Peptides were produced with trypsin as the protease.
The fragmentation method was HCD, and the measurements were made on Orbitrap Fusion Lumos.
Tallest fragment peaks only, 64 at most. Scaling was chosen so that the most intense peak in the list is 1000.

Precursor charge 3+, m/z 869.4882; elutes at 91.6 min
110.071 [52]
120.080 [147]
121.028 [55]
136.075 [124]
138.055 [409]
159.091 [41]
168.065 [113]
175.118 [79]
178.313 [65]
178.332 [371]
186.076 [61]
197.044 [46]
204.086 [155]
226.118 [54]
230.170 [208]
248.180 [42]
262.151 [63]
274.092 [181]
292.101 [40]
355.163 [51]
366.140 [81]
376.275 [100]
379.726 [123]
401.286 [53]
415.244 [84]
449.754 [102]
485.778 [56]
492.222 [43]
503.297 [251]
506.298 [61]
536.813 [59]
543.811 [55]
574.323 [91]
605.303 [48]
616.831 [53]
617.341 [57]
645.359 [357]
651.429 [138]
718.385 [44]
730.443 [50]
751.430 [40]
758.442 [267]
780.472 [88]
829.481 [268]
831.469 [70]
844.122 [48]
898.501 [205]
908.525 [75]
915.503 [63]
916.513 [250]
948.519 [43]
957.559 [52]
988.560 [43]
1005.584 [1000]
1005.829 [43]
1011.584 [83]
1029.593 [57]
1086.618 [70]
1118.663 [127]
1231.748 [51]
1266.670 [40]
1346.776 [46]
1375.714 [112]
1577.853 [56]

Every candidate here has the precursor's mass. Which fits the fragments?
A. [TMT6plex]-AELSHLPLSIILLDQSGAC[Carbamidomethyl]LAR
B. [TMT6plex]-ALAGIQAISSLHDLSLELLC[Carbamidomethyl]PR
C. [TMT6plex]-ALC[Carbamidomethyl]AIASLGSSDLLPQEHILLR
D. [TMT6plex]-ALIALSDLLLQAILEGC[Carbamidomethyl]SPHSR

C ([TMT6plex]-ALC[Carbamidomethyl]AIASLGSSDLLPQEHILLR). Matching the b and y ions to the spectrum gives 1 for A, 1 for B, 19 for C and 2 for D.

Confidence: 0.99
Interpreted peaks:
175.118: y1 +R
401.286: y3 +LL
651.429: y5 +HI
780.472: y6 +E
908.525: y7 +Q
1005.584: y8 +P
503.297: y8++
1118.663: y9 +L
1231.748: y10 +L
1346.776: y11 +D
1577.853: y14 +GSS
574.323: b3 +[TMT6plex]-ALC[Carbamidomethyl]
645.359: b4 +A
758.442: b5 +I
829.481: b6 +A
916.513: b7 +S
1029.593: b8 +L
1086.618: b9 +G
1375.714: b12 +SSD
988.560: y8-NH3
898.501: b7-H2O
1011.584: b8-H2O
730.443: a5
226.118: internal-PQ
355.163: internal-PQE
492.222: internal-PQEH
605.303: internal-PQEHI
718.385: internal-PQEHIL
110.071: immonium H
230.170: whole tag